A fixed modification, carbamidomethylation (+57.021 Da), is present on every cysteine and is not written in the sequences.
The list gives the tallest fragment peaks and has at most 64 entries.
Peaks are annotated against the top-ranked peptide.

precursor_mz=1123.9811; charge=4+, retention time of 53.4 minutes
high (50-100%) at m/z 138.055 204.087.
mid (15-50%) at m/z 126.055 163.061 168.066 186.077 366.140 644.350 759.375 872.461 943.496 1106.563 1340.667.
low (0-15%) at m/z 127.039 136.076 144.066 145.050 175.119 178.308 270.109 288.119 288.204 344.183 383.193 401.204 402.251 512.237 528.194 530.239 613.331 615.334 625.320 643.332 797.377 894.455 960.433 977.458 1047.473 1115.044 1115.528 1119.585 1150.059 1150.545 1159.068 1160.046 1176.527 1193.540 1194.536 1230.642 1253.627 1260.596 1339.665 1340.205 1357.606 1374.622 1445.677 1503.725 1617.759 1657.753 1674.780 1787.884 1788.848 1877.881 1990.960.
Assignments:
* 175.12 = y1 +R
* 288.20 = y2 +L
* 402.25 = y3 +N
* 644.35 = y5 +NQ
* 759.38 = y6 +D
* 872.46 = y7 +L
* 943.50 = y8 +A
* 1106.56 = y9 +Y
* 1253.63 = y10 +F
* 1340.67 = y11 +S
* 1503.73 = y12 +Y
* 1617.76 = y13 +N
* 1674.78 = y14 +G
* 1787.88 = y15 +I
* 894.46 = y15^2
* 288.12 = b3 +GET
* 401.20 = b4 +L
* 530.24 = b5 +E
* 643.33 = b6 +I
* 977.46 = b9 +GNY
* 1374.62 = b12 +SFY
* 1445.68 = b13 +A
* 1657.75 = y14-NH3
* 270.11 = b3-H2O
* 383.19 = b4-H2O
* 512.24 = b5-H2O
* 625.32 = b6-H2O
* 797.38 = b8-NH3
* 960.43 = b9-NH3
* 1047.47 = b10-NH3
* 1193.54 = b11-H2O
* 1194.54 = b11-NH3
* 1357.61 = b12-NH3
* 615.33 = a6
* 138.06 = ox HexNAc fragment
* 144.07 = ox HexNAc fragment
* 168.07 = ox HexNAc-2H2O
* 186.08 = ox HexNAc-H2O
* 204.09 = ox HexNAc
* 366.14 = ox HexHexNAc
* 528.19 = ox Hex2HexNAc
* 1159.07 = Y0^2
* 1260.60 = Y1^2
* 344.18 = internal ETL
* 136.08 = imm Y
Putative IDs:
1. GETLEIGNYSFYALDNQNLR, glycosylated (about 2175 Da of glycan, composition uncertain), taking the precursor as the M+1 isotope peak (90%)

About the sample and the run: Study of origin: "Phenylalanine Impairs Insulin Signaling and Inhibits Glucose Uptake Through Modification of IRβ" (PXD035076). The biological material was derived from Homo sapiens. Sample details: strain: HepG2; material: cells; genotype: ectopic expression of FLAG-tagged insulin receptor; extract: anti-FLAG immunoprecipitation of insulin receptor, on-bead trypsin digest. The protease used was trypsin. Spectra were recorded on Orbitrap Fusion Lumos using HCD fragmentation.